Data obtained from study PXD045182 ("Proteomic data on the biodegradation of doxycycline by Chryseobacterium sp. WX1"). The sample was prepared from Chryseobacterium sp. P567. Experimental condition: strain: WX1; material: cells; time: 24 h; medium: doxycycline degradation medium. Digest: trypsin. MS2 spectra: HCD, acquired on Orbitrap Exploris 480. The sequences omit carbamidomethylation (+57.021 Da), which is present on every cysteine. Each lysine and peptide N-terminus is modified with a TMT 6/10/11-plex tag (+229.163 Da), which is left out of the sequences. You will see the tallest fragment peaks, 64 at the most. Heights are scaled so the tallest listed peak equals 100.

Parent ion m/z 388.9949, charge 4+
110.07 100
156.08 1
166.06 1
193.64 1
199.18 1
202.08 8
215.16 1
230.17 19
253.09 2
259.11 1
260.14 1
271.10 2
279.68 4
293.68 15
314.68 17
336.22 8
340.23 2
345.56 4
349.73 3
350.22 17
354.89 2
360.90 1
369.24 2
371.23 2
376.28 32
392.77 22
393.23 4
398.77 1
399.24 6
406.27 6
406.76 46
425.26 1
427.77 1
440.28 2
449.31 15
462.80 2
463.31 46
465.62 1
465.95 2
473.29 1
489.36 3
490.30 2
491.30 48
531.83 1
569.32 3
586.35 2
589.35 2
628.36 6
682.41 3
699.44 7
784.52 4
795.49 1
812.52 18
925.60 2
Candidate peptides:
1. RAELLLHDK (very high)
Modifications: only the fixed ones
Error: +0.2 ppm
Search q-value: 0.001
Marked peaks:
110.07 100 immonium H
156.08 1 ?
166.06 1 ?
193.64 1 b1++
199.18 1 ?
202.08 8 ?
215.16 1 ?
230.17 19 tag ion
253.09 2 internal HD
259.11 1 ?
260.14 1 ?
271.10 2 ?
279.68 4 ?
293.68 15 b3++
314.68 17 y3++
336.22 8 ?
340.23 2 ?
345.56 4 ?
349.73 3 ?
350.22 17 b4++
354.89 2 b7+++
360.90 1 ?
369.24 2 ?
371.23 2 y4++
376.28 32 y1
392.77 22 ?
393.23 4 b8+++
398.77 1 ?
399.24 6 ?
406.27 6 ?
406.76 46 b5++
425.26 1 ?
427.77 1 y5++
440.28 2 b2-NH3
449.31 15 ?
462.80 2 ?
463.31 46 b6++
465.62 1 ?
465.95 2 ?
473.29 1 y2-H2O
489.36 3 ?
490.30 2 ?
491.30 48 y2
531.83 1 b7++
569.32 3 b3-NH3
586.35 2 b3
589.35 2 b8++
628.36 6 y3
682.41 3 b4-NH3
699.44 7 b4
784.52 4 a5
795.49 1 b5-NH3
812.52 18 b5
925.60 2 b6